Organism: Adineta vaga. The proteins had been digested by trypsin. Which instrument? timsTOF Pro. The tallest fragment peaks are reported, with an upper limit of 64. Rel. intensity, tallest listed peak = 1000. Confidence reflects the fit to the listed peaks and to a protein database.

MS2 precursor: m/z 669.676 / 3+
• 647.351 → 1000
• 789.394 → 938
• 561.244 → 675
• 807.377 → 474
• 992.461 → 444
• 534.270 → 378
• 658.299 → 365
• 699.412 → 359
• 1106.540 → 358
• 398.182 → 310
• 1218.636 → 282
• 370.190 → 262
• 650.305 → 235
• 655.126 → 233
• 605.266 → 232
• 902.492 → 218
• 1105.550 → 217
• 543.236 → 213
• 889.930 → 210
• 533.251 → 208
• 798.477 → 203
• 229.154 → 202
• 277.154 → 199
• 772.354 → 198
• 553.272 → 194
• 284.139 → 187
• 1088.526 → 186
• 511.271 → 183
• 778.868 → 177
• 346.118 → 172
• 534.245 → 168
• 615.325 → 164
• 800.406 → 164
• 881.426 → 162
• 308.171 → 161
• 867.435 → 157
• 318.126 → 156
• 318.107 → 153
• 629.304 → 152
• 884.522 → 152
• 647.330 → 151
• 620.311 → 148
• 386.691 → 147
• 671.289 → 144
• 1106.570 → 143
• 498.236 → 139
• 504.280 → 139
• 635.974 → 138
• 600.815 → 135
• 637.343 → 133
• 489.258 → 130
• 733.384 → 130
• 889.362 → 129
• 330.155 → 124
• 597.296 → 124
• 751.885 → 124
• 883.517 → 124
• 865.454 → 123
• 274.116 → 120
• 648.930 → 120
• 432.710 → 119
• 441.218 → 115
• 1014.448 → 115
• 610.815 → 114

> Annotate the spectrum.
y2 (229.154), internal C[Carbamidomethyl]GQ (346.118), internal PWN (398.182), b8²⁺ (432.710), internal IPWN (511.271), b5 (534.270), b10²⁺ (553.272), internal PWNY (561.244), b11-H2O²⁺ (600.815), b6 (647.351), internal PWNYP (658.299), y6-NH3 (772.354), y6 (789.394), b7 (807.377), b15-NH3²⁺ (881.426), b15²⁺ (889.930), y7 (902.492), b9 (992.461), b10-NH3 (1088.526), b10 (1105.550), b11 (1218.636)

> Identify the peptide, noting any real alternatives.
HEPIGIC[Carbamidomethyl]GQIIPWNYPI - 99%

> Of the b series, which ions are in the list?
b5, b6, b7, b8, b9, b10, b11 and b15.

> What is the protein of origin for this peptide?
aldehyde dehydrogenase (NAD(+)) (JYZ213_LOCUS41157, A0A815Q773, Adineta steineri), residues 143 to 159 (other genes whose proteins hold it: 10).

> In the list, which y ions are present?
y2, y6 and y7.

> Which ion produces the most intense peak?
What appears at m/z 647.351 is b6, namely the first 6 residues (HEPIGI), charge 1+.